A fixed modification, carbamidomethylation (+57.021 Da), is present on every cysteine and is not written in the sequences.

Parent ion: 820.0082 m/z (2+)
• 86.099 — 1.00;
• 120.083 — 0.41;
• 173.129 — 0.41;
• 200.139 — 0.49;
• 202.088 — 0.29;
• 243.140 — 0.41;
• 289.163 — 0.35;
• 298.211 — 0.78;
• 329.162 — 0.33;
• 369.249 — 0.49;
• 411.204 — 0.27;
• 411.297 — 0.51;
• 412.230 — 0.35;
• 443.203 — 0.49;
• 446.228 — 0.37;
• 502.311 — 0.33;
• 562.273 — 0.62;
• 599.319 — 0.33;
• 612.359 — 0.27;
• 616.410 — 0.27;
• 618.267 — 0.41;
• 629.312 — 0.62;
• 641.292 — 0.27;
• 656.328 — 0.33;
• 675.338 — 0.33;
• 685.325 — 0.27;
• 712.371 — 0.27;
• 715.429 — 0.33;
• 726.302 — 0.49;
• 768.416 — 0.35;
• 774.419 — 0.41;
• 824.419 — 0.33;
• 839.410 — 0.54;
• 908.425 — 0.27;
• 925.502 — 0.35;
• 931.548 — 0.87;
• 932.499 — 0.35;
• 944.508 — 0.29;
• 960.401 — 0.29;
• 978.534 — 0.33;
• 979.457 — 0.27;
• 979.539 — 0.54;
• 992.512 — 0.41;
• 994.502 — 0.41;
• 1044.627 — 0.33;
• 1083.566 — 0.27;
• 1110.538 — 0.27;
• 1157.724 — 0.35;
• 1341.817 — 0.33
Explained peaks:
ion	m/z
y6	616.410
y10	1044.627
y13	1341.817
b3	298.211
b4	411.297
immonium L/I	86.099
Proposed peptides:
  AILLAILPMSLLSVGK (prob. 90%)
Modifications: none; Chemical formula: C77H139N17O19S; Monoisotopic mass: 1638.0154 Da; Bond coverage: 4 of 15; Source protein: Dolichyl pyrophosphate Glc1Man9GlcNAc2 alpha-1,3-glucosyltransferase (ALG8, Q9BVK2); Protein positions: 384-399; Measured neutral mass: 1638.002 Da; Residues whose order the peaks leave open: A1-L3, A5-I6, L7-S10, L11-K16

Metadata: Species of origin: Homo sapiens. The sample: material: induced pluripotent stem cells; strain: 32R1-P32. The protease here was trypsin. Measured on TripleTOF 5600.